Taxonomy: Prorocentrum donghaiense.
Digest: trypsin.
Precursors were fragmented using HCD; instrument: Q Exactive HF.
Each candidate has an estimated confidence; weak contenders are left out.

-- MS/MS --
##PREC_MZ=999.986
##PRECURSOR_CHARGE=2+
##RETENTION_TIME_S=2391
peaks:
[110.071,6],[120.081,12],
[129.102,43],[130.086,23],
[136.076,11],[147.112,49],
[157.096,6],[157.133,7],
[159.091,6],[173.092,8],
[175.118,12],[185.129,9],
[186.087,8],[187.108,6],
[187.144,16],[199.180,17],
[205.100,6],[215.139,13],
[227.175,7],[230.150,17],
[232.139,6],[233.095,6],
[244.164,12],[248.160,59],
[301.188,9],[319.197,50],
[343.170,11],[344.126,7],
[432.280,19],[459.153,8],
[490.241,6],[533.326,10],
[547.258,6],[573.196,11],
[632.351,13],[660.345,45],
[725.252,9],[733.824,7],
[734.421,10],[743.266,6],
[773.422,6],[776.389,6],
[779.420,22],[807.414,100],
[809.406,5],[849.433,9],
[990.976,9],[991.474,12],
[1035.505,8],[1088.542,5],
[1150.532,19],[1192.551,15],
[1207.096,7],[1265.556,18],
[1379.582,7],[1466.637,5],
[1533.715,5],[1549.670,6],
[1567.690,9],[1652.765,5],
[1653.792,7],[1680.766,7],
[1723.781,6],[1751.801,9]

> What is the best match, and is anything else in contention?
RGEFGIFPMDDNSTLATK (0.99)

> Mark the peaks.
y1 (147.11), y2 (248.16), y3 (319.20), y4 (432.28), y5 (533.33), y8 (849.43), y11 (1192.55), b3 (343.17), b4 (490.24), b5 (547.26), b6 (660.35), b7 (807.41), b9 (1035.51), b10 (1150.53), b11 (1265.56), b13 (1466.64), b13 2+ (733.82), b14 (1567.69), b15 (1680.77), b16 (1751.80), y1-H2O (129.10), y1-NH3 (130.09), y2-H2O (230.15), y3-H2O (301.19), b14-H2O (1549.67), a6 (632.35), a7 (779.42), a15 (1652.77), parent-H2O 2+ (990.98), parent-NH3 2+ (991.47), internal-LA-CO (157.13), internal-AT (173.09), internal-LA (185.13), internal-TL-CO (187.14), internal-TL (215.14), internal-PMD (344.13), internal-PMDD (459.15), internal-PMDDN (573.20), Imm-F (120.08)

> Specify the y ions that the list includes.
y1, y2, y3, y4, y5, y8 and y11.

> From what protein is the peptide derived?
Triosephosphate isomerase (PCOR1329_LOCUS47733, A0ABN9UF40, Prorocentrum cordatum), residues 98 to 115; it is shared, with other genes numbering 2.

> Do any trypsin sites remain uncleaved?
Missed sites: 1, after R1.

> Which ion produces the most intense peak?
Ion: b7. m/z: 807.414. Corresponds to the first 7 residues (RGEFGIF), charge 1+.